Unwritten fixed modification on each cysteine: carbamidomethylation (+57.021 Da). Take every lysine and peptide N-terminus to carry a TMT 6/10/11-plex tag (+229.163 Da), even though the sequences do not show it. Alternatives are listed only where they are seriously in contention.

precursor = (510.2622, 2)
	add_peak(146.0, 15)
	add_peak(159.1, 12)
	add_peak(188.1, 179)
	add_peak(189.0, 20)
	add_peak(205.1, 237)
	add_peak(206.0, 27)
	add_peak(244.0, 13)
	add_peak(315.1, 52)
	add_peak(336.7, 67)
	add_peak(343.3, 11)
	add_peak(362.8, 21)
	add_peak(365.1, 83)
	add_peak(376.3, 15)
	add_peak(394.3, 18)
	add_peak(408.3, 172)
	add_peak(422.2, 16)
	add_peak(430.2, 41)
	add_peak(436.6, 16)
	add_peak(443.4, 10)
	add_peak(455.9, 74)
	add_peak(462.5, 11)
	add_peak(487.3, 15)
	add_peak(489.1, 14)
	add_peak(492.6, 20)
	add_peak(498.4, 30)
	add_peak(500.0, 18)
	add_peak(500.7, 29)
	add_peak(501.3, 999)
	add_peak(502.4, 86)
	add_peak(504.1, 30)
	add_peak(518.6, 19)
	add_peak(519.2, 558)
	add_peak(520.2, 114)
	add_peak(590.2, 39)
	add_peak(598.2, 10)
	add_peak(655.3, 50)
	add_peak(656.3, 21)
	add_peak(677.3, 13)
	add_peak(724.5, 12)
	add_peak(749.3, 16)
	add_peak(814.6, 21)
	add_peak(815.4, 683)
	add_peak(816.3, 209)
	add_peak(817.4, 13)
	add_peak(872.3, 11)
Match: LSAPGCW (99%)
Chemical formula: C43[13C]4H71N10[15N]O12S
Share of listed intensity explained: 55%
Bonds covered: 4 of 6
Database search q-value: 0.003
Source protein: Proteolipid protein 2 (PLP2, Q04941)
Observed mass: 1018.510 Da
Specificity: one end was not made by the enzyme
Peaks accounted for: [(188.1, "y1-NH3"), (205.1, "y1"), (315.1, "a1"), (365.1, "y2"), (430.2, "b2"), (519.2, "y4"), (520.2, "y4 13C"), (590.2, "y5"), (655.3, "b5"), (656.3, "b5 13C"), (815.4, "b6"), (816.3, "b6 13C")]

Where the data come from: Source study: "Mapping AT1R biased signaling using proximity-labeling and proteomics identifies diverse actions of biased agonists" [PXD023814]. Species sampled: Homo sapiens. The sample: material: cells (streptavidin-enriched proximity-labeled proteins); genotype: doxycycline-inducible AT1R-APEX overexpression; extract: biotin-streptavidin enrichment; method: TMT multiplexed labeling, Orbitrap. Digestion: trypsin. The data were collected using CID fragmentation. Low-resolution MS/MS; allow 0.5 m/z on fragment masses.